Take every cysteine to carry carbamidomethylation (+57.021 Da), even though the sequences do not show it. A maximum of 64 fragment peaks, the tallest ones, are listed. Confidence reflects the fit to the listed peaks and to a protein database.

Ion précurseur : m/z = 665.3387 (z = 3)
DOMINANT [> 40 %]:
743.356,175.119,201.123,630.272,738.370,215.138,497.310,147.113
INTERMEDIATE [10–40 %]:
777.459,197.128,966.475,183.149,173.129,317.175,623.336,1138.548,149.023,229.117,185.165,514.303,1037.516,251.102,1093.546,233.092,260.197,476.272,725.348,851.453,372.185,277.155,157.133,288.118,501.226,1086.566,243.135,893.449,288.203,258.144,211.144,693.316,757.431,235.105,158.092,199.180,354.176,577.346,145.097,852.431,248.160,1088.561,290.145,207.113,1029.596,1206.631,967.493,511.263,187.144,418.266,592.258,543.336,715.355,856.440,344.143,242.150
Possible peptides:
1. GGKEEEIITADLDFSELK - 0.99
Modified residues: none | Error: +2.6 ppm | Explained intensity: 35% | Protein match: omega-amidase (A0A5K4F420) | Neutral mass: 1992.994 Da | Order not shown by the fragments: G1-E4, S15-E16
Explained peaks: 147.113: y1 +K | 260.197: y2 +L | 476.272: y4 +SE | 623.336: y5 +F | 738.370: y6 +D | 851.453: y7 +L | 966.475: y8 +D | 1037.516: y9 +A | 1138.548: y10 +T | 372.185: b4 | 501.226: b5 +E | 630.272: b6 +E | 743.356: b7 +I | 856.440: b8 +I | 354.176: b4-H2O | 725.348: b7-H2O | 288.118: TAD internal | 344.143: DLD internal

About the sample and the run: Sample from Schistosoma mansoni. Recorded for this sample: material: male posterior third (back end); time: adult, 45 days after mouse infection; sex: male. The proteins had been digested by trypsin.